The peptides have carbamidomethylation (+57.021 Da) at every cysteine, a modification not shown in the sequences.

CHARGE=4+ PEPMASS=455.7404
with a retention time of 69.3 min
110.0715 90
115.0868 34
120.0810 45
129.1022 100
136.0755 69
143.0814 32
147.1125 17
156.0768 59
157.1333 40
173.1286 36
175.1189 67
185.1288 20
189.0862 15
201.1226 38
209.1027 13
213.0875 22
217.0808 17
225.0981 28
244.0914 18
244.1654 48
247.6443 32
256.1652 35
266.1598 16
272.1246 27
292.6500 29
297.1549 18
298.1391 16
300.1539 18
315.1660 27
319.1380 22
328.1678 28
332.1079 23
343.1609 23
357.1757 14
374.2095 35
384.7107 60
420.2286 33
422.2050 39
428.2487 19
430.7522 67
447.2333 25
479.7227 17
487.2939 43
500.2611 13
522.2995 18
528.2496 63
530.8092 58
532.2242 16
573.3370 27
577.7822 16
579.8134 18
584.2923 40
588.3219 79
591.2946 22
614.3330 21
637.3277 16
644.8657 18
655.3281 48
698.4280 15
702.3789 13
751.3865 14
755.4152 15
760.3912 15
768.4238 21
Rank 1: LSTDDLN(+0.98)SLIAHAHRR
Conf.: confident
PTMs: deamidation on N7; Molecular formula: C76H126N26O26; Precursor mass error: -0.6 ppm; Share of listed intensity explained: 29%; Backbone bonds with an ion: 9 of 15; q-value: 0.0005; Protein match: MICOS complex subunit Mic60 (Immt, Q8CAQ8); Measured neutral mass: 1818.932 Da; Stretches of unproven order: L1-S2, T3-D4, A11-R15
Annotated peaks:
110.07 immonium H
173.13 a2
175.12 y1
201.12 b2
332.11 internal TDD
374.21 y6++
430.75 y7++
487.29 y8++
530.81 y9++
532.22 b5
579.81 y10-NH3++
588.32 y10++
644.87 y11++
702.38 y12++

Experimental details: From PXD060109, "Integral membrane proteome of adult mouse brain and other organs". The sample comes from Mus musculus. Experimental condition: genotype: wild type; material: kidney; extract: integral membrane fraction (carbonate-extracted); time: adult. The protease used was trypsin.